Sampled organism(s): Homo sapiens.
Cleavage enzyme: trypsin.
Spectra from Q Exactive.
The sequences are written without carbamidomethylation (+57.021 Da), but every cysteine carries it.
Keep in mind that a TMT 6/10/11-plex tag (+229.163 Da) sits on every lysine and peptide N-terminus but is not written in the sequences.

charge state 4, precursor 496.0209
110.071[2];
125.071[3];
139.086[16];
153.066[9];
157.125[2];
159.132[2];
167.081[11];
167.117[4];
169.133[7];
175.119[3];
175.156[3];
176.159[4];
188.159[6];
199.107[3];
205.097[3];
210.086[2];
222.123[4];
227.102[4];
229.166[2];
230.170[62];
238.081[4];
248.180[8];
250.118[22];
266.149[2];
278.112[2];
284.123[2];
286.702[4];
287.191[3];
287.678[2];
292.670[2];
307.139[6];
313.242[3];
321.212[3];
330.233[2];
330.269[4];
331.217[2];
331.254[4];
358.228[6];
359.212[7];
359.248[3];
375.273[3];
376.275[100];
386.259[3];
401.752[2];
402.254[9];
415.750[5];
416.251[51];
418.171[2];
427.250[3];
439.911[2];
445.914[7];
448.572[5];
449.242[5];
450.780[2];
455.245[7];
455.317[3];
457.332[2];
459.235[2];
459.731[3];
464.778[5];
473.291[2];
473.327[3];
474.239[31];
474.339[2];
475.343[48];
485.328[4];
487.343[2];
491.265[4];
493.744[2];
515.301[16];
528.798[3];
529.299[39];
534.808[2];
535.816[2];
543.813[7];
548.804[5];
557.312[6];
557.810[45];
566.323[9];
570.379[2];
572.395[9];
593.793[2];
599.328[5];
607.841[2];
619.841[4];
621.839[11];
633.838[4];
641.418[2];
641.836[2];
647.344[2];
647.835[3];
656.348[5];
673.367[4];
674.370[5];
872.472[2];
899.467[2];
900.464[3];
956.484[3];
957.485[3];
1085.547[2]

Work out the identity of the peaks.
| m/z | ion |
|---|---|
| 376.275 | y1 |
| 230.170 | cleaved tag |
| 416.251 | b3^2 |
| 475.343 | y2 |
| 557.810 | b6^2 |
| 529.299 | b5^2 |
| 474.239 | b2 |
| 621.839 | b7^2 |
| 572.395 | y3 |
| 359.212 | b1 |
| 464.778 | b4^2 |
| 548.804 | b6-18^2 |
| 656.348 | b8-98^2 |
| 286.702 | y3^2 |
| 227.102 | PE internal |
| 455.317 | KP internal |
| 321.212 | y4-98^2 |
| 199.107 | PE-28 internal |
| 359.248 | y1-17 |
| 473.291 | DK internal |
| 331.217 | a1 |
| 457.332 | y2-18 |
| 284.123 | PEG internal |
| 641.418 | y4-98 |

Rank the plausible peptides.
EDKPEGQS[+79.9663]PVK - confident, 99%

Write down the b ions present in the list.
b1, b2, b3, b4, b5, b6 and b7.